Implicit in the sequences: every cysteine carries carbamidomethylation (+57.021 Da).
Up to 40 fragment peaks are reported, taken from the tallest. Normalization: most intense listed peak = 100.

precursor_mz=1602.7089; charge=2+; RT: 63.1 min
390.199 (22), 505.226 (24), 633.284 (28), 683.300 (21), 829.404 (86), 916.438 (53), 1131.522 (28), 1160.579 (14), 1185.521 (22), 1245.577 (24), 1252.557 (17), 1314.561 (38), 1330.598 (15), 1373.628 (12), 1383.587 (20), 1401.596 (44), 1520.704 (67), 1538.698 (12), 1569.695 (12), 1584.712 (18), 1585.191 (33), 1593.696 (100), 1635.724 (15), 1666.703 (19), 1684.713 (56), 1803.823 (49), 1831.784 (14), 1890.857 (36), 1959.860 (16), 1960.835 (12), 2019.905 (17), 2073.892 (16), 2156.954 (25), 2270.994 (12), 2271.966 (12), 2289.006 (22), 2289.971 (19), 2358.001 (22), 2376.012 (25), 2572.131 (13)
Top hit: EGETQGVAFEHESPADFQNSQSPVQDQDK
Reliability: 99%
Molecular formula: C134H198N38O54
Theoretical neutral mass: 3203.3916 Da
Precursor mass error: +3.6 ppm
Backbone bonds with an ion: 16 of 28
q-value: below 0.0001
Protein: RNA-binding protein 6 (RBM6, P78332)
Taxon: Homo sapiens
Peak labels: 1593.696 = p-H2O^2+ | 829.404 = y7 | 1520.704 = y13 | 1684.713 = b16 | 916.438 = y8 | 1803.823 = y16 | 1401.596 = b13 | 1314.561 = b12 | 1890.857 = y17 | 1131.522 = y10 | 633.284 = y5 | 2376.012 = b22 | 2156.954 = y19 | 505.226 = y4 | 1245.577 = y11 | 2358.001 = b22-H2O | 390.199 = y3 | 1185.521 = b11 | 2289.006 = b21 | 683.300 = b7-H2O | 1383.587 = b13-H2O | 1666.703 = b16-H2O | 1252.557 = y22^2+ | 2019.905 = y18 | 2073.892 = b19 | 1959.860 = b18 | 1635.724 = y14 | 1330.598 = y24^2+ | 1831.784 = b17 | 2572.131 = b24 | 2270.994 = b21-H2O | 1373.628 = y12 | 1569.695 = b15 | 2271.966 = b21-NH3

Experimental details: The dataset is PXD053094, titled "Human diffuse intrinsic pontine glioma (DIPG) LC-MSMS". The sample comes from Homo sapiens. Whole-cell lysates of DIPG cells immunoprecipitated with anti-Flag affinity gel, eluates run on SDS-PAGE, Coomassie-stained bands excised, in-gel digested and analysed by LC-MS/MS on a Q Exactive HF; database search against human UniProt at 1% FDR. Sample details: material: anti-Flag immunoprecipitate from whole-cell lysate; extract: Flag affinity pull-down, SDS-PAGE gel bands. Protease for the digest: trypsin. Precursors were fragmented using HCD; instrument: Q Exactive HF.